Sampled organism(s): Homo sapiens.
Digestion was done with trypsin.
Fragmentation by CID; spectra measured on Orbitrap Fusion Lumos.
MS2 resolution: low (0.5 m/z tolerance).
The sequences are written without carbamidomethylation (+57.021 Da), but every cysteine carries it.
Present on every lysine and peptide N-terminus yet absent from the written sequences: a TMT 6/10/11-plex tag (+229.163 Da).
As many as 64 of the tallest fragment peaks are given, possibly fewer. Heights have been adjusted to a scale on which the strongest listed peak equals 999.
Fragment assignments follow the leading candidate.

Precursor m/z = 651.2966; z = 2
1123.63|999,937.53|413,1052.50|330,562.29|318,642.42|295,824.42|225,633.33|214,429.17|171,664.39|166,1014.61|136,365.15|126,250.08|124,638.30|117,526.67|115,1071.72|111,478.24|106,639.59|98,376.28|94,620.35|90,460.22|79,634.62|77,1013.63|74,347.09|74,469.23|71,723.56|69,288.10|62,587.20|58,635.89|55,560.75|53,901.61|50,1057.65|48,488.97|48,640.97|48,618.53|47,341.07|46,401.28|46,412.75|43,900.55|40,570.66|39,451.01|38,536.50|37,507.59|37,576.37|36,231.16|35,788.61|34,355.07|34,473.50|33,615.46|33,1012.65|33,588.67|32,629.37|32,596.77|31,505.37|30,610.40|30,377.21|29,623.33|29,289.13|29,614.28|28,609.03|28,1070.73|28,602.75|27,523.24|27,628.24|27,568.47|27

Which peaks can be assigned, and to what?
b7 = 1123.63, b5 = 937.53, b6 = 1052.50, p-H2O 2+ = 642.42, b4 or y6 = 824.42, b3 = 664.39, y3 = 365.15, y2 = 250.08, y5 = 638.30, y4 or b2 = 478.24, y5-H2O = 620.35, y3-H2O = 347.09

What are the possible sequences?
FTWCLDAC, 99%

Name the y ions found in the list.
y2, y3 and y5.

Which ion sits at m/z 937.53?
The peak at m/z 937.53 belongs to b5, i.e. the first 5 residues (FTWCL), charge 1+.

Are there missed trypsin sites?
None present.